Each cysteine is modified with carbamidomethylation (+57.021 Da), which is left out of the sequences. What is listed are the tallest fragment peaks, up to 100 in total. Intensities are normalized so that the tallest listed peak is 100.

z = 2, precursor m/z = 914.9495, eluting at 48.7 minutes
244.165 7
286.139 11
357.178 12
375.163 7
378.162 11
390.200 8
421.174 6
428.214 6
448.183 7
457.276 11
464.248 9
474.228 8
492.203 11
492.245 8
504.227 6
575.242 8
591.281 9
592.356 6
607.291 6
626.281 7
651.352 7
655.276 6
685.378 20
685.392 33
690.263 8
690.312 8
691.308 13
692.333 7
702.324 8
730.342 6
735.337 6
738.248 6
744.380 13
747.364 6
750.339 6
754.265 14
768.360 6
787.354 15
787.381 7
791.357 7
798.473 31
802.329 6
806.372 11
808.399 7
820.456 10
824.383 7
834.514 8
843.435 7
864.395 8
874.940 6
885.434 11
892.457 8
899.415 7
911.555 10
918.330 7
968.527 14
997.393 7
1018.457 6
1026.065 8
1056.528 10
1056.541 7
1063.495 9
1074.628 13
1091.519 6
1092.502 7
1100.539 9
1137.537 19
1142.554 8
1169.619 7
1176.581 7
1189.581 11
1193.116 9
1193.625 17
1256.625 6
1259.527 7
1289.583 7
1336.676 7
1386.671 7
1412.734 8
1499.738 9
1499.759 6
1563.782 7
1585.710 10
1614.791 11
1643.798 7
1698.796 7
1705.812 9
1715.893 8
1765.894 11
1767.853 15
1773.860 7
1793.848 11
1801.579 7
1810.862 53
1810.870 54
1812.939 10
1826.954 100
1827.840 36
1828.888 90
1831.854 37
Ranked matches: {"NTNYDM[+15.9949]YLLDINVPK": "high, 90%"}
Chemical formula: C81H125N19O27S | Precursor error: +7.2 ppm | Intensity explained: 20% | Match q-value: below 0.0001 | From protein: DNA-binding response regulator (D1632_17245, A0A3M7L7J1) | Organism: Chryseobacterium nematophagum | Observed mass: 1827.884 Da
Identified fragments: y2+ at 244.165, y4+ at 457.276, y6+ at 685.392, b6-NH3+ at 738.248, y7+ at 798.473, y8+ at 911.555, b7+ at 918.330, y9+ at 1074.628, b10+ at 1259.527, y11+ at 1336.676, y12+ at 1499.738, b13+ at 1585.710, parent+ at 1828.888
Likely also present: VDAAYATNPNYITSDVIIIDKYPGK (3+, m/z 914.47): b3+ at 286.139, b4+ at 357.178, y4+ at 464.248, b6+ at 591.281, b8+ at 806.372, y7+ at 820.456

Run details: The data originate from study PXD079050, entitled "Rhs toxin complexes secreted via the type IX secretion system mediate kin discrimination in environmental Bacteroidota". The analysed material came from Chryseobacterium nematophagum. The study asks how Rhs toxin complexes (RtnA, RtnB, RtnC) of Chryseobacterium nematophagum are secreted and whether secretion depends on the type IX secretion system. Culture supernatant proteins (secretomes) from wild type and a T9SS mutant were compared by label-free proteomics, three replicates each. Protease for the digest: trypsin. The measurements were made on timsTOF HT.